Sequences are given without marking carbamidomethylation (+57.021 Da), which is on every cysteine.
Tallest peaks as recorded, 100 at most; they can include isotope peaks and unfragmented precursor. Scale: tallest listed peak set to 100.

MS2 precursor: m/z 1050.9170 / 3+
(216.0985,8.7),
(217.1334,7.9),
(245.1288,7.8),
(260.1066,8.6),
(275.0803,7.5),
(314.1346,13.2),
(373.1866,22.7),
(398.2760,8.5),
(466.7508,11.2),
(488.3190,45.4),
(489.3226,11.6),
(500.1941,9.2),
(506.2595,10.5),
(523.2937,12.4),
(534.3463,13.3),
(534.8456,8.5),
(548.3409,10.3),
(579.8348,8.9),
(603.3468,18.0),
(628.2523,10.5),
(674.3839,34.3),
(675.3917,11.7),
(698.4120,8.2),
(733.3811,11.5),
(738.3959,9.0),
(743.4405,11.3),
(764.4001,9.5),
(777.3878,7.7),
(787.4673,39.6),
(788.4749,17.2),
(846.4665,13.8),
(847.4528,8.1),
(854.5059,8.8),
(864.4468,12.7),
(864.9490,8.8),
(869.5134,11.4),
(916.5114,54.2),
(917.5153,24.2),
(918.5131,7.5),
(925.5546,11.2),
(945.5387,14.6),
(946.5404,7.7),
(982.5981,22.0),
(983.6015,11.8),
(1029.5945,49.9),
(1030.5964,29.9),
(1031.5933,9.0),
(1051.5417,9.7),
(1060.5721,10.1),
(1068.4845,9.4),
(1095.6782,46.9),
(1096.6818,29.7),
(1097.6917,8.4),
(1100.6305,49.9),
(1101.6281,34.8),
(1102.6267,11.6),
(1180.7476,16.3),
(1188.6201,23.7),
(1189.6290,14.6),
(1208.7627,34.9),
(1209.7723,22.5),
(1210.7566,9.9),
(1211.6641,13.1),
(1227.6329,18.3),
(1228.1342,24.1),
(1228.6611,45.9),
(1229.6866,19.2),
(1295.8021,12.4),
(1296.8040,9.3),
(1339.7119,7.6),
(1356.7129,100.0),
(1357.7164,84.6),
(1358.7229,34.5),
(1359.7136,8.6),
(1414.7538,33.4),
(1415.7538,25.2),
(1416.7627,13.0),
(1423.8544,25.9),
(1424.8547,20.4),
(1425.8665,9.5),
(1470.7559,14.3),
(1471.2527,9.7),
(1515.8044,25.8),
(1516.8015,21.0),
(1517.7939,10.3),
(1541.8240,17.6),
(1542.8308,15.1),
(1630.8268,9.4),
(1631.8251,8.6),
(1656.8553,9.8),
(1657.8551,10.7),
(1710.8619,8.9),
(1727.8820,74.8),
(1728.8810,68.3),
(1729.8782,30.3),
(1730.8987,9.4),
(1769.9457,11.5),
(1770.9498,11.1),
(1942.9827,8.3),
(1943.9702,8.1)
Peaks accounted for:
mz,ion
488.32,y4
603.35,y5
674.38,y6
787.47,y7
916.51,y8
1029.59,y9
1100.63,y10
1414.75,y13
1515.80,y14
1630.83,y15
1727.88,y16
864.45,y16^2
1942.98,y18
398.28,b4
869.51,b8
982.60,b9
1095.68,b10
548.34,b10^2
1208.76,b11
1295.80,b12
1423.85,b13
1211.66,y11-17
1339.71,y12-18
1710.86,y16-17
216.10,internal-SQ
314.13,internal-PDT
489.32,y4 M+1
675.39,y6 M+1
788.47,y7 M+1
864.95,y16^2 M+1
917.52,y8 M+1
918.51,y8 M+2
983.60,b9 M+1
1030.60,y9 M+1
1031.59,y9 M+2
1096.68,b10 M+1
1097.69,b10 M+2
1101.63,y10 M+1
1102.63,y10 M+2
1209.77,b11 M+1
1296.80,b12 M+1
1415.75,y13 M+1
1416.76,y13 M+2
1424.85,b13 M+1
1425.87,b13 M+2
1516.80,y14 M+1
1517.79,y14 M+2
1631.83,y15 M+1
1728.88,y16 M+1
1729.88,y16 M+2
1943.97,y18 M+1
ID: KLGVKVEDLLISQPDTGEQALEIADTLVR 0.98
Formula: C138H236N36O47 | Theoretical neutral mass: 3149.7184 Da | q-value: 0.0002

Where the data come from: Sampled organism(s): Hyphomicrobium sp. MC8b. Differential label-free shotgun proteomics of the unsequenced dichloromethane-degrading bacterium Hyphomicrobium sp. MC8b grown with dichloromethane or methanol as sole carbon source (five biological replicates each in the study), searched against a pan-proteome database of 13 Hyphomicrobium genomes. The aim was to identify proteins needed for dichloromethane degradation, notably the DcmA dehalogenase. Recorded for this sample: strain: MC8b; material: cells; medium: mineral minimal medium; time: exponential phase; genome: PRJEB40967. Cleavage enzyme: trypsin. Data acquired on Q Exactive HF.